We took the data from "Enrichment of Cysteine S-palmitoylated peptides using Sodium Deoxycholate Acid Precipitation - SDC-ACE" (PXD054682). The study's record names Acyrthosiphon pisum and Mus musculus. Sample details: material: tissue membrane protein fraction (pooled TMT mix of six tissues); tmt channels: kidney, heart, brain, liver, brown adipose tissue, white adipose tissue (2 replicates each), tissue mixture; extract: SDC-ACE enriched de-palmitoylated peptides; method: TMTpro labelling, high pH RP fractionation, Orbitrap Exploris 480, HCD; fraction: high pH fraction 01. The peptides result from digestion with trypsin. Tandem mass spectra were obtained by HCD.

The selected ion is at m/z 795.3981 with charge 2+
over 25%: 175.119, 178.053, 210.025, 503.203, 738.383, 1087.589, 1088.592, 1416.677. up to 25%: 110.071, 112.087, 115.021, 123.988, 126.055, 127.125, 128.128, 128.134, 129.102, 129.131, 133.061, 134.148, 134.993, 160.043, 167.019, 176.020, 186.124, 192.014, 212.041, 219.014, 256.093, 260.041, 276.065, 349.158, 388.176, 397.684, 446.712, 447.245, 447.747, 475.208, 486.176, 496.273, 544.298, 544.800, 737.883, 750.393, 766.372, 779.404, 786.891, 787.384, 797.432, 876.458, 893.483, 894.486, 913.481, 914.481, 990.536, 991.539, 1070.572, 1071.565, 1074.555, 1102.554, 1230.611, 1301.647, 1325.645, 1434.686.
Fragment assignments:
175.119,y1 +R
893.483,y8
447.245,y8(2+)
990.536,y9 +P
1087.589,y10 +P
544.298,y10(2+)
737.883,y13(2+) +C[Carbamidomethyl]AR
276.065,b2 +DC[Carbamidomethyl]
503.203,b4 +AR
397.684,b7(2+) +PPP
779.404,y7-17
876.458,y8-17
486.176,b4-17
475.208,a4
388.176,int(C[Carbamidomethyl]AR)
112.087,immonium R-17
Leading candidate: DC[Carbamidomethyl]ARPPPPPLQADR (very high)
Mass error: +2.3 ppm | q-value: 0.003 | Residues whose order the peaks leave open: A3-R4, P8-D13